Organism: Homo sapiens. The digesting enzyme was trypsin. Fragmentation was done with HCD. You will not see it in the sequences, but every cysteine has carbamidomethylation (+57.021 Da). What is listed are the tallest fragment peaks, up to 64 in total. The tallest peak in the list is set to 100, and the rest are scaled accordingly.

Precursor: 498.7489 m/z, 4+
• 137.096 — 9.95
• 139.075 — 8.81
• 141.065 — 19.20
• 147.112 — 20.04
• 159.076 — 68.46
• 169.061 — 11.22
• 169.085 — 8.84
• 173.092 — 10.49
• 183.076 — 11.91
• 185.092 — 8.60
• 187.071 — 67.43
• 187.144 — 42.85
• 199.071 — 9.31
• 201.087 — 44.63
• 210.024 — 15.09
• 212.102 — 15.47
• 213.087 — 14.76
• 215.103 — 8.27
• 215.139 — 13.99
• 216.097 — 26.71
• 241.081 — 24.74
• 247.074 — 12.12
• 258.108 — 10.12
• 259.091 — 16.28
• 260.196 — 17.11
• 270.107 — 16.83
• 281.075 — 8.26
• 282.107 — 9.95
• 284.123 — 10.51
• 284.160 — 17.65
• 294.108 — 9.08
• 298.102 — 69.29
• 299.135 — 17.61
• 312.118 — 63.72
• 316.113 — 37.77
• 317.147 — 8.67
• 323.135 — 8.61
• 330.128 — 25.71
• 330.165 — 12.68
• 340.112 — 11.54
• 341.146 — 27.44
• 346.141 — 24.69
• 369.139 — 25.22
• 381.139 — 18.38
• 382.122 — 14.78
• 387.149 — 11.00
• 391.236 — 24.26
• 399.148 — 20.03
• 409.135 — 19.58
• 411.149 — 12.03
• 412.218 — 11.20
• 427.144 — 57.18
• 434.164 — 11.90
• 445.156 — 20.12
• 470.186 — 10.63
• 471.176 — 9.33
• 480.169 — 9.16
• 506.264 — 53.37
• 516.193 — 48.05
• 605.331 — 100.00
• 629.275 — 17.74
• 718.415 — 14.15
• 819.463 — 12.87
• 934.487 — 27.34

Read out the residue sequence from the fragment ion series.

Neutral precursor mass: 1990.966 Da, from m/z 498.7489 at charge 4+.

y ions read from the C-terminal end; the starting point is water plus a proton (19.018):
y1 147.112: +128.094 = K
y2 260.196: +113.084 = L/I
y3 391.236: +131.040 = M
y4 506.264: +115.028 = D
y5 605.331: +99.067 = V
y6 718.415: +113.084 = L/I
y7 819.463: +101.048 = T
y8 934.487: +115.024 = D
Remainder from the last y ion to MH+: 1057.49 = a gap (residues unknown)

b ladder, read from the N-terminal end, beginning with a proton (1.007):
b? 187.071: +186.064 = a gap, perhaps W, or A + D, or E + G
b? 316.113: +129.042 = E
b? 445.156: +129.043 = E
b? 516.193: +71.037 = A
b? 629.275: +113.082 = L/I

The complement of y 934.487 lies 429.22 from b 629.275: a gap (residues unknown)

Partial sequence: [gap 186.064]EEAL[gap 429.22]DTLVDMLK. Each L may be isoleucine.

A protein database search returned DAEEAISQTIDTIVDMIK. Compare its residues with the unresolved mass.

DA accounts for the 186.064 gap (calc. 186.064).
SQTI accounts for the 429.22 gap (calc. 429.222).
The whole peptide comes to 1990.977 Da, against 1990.966 measured.

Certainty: high
Ions assigned:
| m/z | ion |
|---|---|
| 147.112 | y1 |
| 260.196 | y2 |
| 391.236 | y3 |
| 506.264 | y4 |
| 605.331 | y5 |
| 718.415 | y6 |
| 819.463 | y7 |
| 934.487 | y8 |
| 187.071 | b2 |
| 316.113 | b3 |
| 445.156 | b4 |
| 516.193 | b5 |
| 629.275 | b6 |
| 169.061 | b2-18 |
| 298.102 | b3-18 |
| 427.144 | b4-18 |
| 159.076 | a2 |
| 173.092 | internal AE-28 |
| 183.076 | internal AE-18 |
| 187.144 | internal TI-28 |
| 201.087 | internal AE |
| 215.103 | internal VD |
| 215.139 | internal TI |
| 216.097 | internal SQ |
| 241.081 | internal EE-18 |
| 247.074 | internal DM |
| 259.091 | internal EE |
| 299.135 | internal SQT-18 |
| 312.118 | internal AEE-18 |
| 317.147 | internal SQT |
| 330.128 | internal AEE |
| 330.165 | internal TID |
| 346.141 | internal VDM |